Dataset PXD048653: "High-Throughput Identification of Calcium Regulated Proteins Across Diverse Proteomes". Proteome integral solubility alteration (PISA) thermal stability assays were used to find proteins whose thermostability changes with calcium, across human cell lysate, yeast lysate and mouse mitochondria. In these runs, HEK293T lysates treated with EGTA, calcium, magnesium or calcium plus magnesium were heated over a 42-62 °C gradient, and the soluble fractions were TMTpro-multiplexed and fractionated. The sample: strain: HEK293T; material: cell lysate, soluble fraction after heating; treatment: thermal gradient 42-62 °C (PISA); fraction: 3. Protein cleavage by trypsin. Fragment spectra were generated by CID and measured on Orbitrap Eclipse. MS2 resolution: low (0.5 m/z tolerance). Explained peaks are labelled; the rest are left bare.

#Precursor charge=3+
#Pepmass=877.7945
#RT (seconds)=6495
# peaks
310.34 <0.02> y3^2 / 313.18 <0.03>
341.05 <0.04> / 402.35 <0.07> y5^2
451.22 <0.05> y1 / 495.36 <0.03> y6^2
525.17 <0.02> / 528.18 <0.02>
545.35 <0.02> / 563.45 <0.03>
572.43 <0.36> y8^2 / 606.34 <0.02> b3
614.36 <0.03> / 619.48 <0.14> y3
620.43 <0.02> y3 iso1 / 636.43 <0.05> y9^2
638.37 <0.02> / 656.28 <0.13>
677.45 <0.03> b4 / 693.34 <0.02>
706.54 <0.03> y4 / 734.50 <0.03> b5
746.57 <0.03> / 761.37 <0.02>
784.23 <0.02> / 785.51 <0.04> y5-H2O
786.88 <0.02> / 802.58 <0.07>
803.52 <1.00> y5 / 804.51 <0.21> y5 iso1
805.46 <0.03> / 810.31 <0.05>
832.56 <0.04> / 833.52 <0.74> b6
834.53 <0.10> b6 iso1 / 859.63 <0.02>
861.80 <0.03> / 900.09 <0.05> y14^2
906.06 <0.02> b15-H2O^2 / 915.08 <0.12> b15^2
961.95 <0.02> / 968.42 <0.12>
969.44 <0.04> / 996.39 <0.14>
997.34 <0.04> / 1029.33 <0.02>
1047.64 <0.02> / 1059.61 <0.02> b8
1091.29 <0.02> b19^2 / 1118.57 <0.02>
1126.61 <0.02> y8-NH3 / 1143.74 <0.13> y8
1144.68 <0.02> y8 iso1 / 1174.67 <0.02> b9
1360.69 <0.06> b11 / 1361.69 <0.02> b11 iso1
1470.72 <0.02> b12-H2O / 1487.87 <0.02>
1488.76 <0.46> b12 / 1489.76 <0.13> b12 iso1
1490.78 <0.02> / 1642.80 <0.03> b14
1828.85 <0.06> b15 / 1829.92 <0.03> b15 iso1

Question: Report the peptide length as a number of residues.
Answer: 20 amino acid residues.

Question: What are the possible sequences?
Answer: (tmtpro)-LGMAGVPEDGEQPGWPSPAK(tmtpro)
Assignment confidence: 0.99
Other contenders: none

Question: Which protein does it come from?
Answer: Tyrosine-protein kinase ABL2 (ABL2, P42684), residues 899 to 918.

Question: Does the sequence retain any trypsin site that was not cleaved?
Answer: No site was missed.